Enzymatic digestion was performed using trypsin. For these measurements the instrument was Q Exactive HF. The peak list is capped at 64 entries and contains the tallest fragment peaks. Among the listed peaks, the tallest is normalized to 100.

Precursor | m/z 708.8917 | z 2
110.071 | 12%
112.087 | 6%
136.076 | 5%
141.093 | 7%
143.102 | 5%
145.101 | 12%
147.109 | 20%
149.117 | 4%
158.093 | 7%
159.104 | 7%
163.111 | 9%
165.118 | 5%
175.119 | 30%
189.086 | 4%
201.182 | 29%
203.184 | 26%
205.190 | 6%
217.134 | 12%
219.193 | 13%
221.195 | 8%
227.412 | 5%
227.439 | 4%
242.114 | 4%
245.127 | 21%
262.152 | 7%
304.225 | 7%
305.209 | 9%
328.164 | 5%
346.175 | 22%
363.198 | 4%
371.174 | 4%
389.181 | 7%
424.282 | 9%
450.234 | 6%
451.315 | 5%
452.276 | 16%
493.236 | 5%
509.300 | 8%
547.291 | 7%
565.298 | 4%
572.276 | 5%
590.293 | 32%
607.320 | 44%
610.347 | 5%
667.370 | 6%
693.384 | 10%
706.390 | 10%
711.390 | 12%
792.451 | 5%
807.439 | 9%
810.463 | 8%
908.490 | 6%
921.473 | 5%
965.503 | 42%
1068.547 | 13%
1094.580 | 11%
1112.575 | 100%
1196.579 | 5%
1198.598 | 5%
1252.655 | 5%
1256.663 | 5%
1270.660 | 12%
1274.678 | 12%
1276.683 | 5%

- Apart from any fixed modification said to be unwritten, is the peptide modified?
  Yes, namely an iTRAQ 8-plex tag on the N-terminus.

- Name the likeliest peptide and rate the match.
  (itraq8)-FGTTVPFTSR
Match confidence: very high

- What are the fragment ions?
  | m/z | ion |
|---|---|
| 607.320 | y5 |
| 965.503 | y9 |
| 590.293 | y5-NH3 |
| 175.119 | y1 |
| 346.175 | y3-NH3 |
| 245.127 | y2-NH3 |
| 452.276 | b1 |
| 711.390 | b4 |
| 693.384 | b4-H2O |
| 706.390 | y6 |
| 424.282 | a1 |
| 807.439 | y7 |
| 509.300 | b2 |
| 810.463 | b5 |
| 158.093 | y1-NH3 |
| 262.152 | y2 |
| 112.087 | imm. R-NH3 |
| 908.490 | y8 |
| 792.451 | b5-H2O |
| 610.347 | b3 |
| 493.236 | y4-NH3 |
| 189.086 | internal TS |
| 363.198 | y3 |

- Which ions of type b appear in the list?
  b1, b2, b3, b4 and b5.